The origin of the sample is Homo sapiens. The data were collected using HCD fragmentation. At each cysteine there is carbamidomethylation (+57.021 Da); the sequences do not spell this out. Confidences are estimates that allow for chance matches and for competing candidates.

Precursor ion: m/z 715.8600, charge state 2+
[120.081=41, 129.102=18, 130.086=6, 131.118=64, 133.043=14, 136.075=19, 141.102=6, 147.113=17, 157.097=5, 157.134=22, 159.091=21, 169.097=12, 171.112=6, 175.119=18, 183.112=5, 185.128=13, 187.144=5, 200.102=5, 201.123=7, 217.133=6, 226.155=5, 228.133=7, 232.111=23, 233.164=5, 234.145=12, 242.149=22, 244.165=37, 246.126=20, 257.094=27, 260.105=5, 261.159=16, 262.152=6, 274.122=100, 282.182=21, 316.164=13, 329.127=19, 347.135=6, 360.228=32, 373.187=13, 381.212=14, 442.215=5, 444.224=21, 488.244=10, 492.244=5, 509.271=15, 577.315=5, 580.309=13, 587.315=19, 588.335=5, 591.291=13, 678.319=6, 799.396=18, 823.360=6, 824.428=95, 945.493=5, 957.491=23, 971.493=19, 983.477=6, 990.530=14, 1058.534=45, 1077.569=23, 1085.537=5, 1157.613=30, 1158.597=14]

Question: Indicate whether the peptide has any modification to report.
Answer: The answer is no.

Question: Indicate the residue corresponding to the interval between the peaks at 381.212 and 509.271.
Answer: Spacing 128.059 -> glutamine (Q), residue mass 128.059.

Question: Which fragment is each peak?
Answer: 147.113 (y1), 234.145 (y2), 381.212 (y3), 509.271 (y4), 580.309 (y5), 824.428 (y7), 971.493 (y8), 1058.534 (y9), 274.122 (b2), 373.187 (b3), 129.102 (y1-H2O), 130.086 (y1-NH3), 492.244 (y4-NH3), 442.215 (b4-H2O), 246.126 (a2), 316.164 (internal PFA), 329.127 (internal CVS-H2O), 347.135 (internal CVS), 444.224 (internal PFAQ), 591.291 (internal PFAQF), 678.319 (internal PFAQFS), 120.081 (imm. F), 133.043 (imm. C(cam))

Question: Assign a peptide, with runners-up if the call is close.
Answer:
- LCVSFPFAQFSK [99%]